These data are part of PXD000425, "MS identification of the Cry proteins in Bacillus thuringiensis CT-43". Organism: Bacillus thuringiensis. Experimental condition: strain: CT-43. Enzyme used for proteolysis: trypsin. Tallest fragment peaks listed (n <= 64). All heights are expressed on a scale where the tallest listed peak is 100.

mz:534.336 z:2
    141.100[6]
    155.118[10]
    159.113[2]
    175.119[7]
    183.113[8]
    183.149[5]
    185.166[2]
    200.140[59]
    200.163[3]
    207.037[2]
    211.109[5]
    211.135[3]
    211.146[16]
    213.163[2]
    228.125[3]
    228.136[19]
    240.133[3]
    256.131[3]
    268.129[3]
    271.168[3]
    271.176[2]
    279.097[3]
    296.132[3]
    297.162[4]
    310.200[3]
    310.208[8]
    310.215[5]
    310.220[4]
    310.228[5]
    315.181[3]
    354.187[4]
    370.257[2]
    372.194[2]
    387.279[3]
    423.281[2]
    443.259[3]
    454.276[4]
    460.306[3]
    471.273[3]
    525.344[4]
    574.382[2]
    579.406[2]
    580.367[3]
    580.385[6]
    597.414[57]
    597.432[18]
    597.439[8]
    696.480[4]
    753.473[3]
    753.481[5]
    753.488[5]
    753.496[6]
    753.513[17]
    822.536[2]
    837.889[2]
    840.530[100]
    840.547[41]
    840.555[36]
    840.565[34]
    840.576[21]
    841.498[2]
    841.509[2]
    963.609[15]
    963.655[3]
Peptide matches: {"NISGVPLVIR": "99%"}
Modifications: none
Elemental formula: C48H86N14O13
Matched intensity: 49%
Cleavages seen: 6 of 9
Measured neutral mass: 1066.657 Da
Residues the ladder does not order: N1-I2, P6-L7, V8-I9
Ions assigned: 840.530 y8, 200.140 a2, 597.414 y5, 228.136 b2, 211.146 int PL, 175.119 y1, 580.385 y5-NH3, 753.496 y7, 211.109 b2-NH3, 183.149 int PL-CO, 310.215 int VPL, 297.162 b3-H2O, 696.480 y6, 387.279 y3, 185.166 int LV-CO, 372.194 b4, 213.163 int LV, 271.176 y2-NH3, 822.536 y8-H2O